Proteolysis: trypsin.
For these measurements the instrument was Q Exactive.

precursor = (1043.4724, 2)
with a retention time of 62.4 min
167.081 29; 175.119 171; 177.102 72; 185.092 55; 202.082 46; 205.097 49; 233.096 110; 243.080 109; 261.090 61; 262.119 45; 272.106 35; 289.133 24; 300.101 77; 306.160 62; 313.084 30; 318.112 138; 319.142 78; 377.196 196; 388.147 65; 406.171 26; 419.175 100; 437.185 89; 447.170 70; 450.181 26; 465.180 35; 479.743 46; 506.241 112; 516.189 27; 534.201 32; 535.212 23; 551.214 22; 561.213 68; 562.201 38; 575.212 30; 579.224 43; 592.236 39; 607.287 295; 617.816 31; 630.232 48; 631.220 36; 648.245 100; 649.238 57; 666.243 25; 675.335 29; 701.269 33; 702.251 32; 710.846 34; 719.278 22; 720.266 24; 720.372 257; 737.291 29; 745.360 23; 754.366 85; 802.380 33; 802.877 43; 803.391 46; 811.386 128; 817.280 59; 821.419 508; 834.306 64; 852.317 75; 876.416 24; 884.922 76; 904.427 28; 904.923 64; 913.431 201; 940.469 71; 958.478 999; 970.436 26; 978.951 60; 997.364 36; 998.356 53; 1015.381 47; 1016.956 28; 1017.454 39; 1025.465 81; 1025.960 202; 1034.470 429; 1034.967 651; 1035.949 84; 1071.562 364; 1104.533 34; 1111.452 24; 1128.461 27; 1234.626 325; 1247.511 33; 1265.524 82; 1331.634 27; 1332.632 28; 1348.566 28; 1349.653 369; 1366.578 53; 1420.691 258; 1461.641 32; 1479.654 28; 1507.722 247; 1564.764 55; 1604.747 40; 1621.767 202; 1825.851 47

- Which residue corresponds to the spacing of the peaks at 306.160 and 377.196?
  The step is 71.036; alanine (A) has residue mass 71.037 and matches it.

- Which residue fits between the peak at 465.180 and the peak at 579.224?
  A gap of 114.044 fits asparagine (N), residue mass 114.043.

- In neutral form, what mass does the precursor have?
  The value is 2084.930 Da, the product of (m/z − 1.00728) and 2.

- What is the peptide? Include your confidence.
  EMGFNSADYIHTLTEAMR
Est. probability: 99%
Close rivals: nothing close

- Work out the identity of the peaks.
  175.119 y1 | 177.102 int. GF-CO | 202.082 int. NS | 205.097 int. GF | 233.096 a2 | 243.080 b2-H2O | 261.090 b2 | 262.119 int. FN | 289.133 y2-NH3 | 300.101 b3-H2O | 306.160 y2 | 318.112 b3 | 319.142 int. GFN | 377.196 y3 | 388.147 int. NSAD | 406.171 int. GFNS | 437.185 a4 | 447.170 b4-H2O | 450.181 int. MGFN | 465.180 b4 | 506.241 y4 | 561.213 b5-H2O | 562.201 b5-NH3 | 579.224 b5 | 607.287 y5 | 617.816 y10^2 | 648.245 b6-H2O | 649.238 b6-H2O+i | 675.335 y11^2 | 710.846 y12^2 | 719.278 b7-H2O | 720.266 b7-NH3 | 720.372 y6 | 737.291 b7 | 745.360 y13-H2O^2 | 754.366 y13^2 | 802.380 y14-H2O^2 | 802.877 y14-NH3^2 | 803.391 y14-NH3^2+i | 811.386 y14^2 | 821.419 y7 | 834.306 b8-H2O | 852.317 b8 | 884.922 y15^2 | 904.427 y16-H2O^2 | 904.923 y16-NH3^2 | 913.431 y16^2 | 940.469 y8-H2O | 958.478 y8 | 970.436 y17-NH3^2 | 978.951 y17^2 | 997.364 b9-H2O | 998.356 b9-NH3 | 1015.381 b9 | 1034.470 precursor-H2O^2 | 1034.967 precursor-NH3^2 | 1071.562 y9 | 1128.461 b10 | 1234.626 y10 | 1247.511 b11-H2O | 1265.524 b11 | 1331.634 y11-H2O | 1332.632 y11-NH3 | 1348.566 b12-H2O | 1349.653 y11 | 1366.578 b12 | 1420.691 y12 | 1461.641 b13-H2O | 1479.654 b13 | 1507.722 y13 | 1604.747 y14-NH3 | 1621.767 y14 | 1825.851 y16

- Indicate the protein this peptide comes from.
  Glutathione hydrolase proenzyme (ggt, A0A6L9JMZ4), residues 298 to 315.

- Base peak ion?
  m/z 958.478: y8, the last 8 residues (HTLTEAMR), charge 1+.

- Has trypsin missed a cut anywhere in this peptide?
  Zero.

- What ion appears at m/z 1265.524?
  m/z 1265.524 is identified as b11, representing the first 11 residues (EMGFNSADYIH), charge 1+.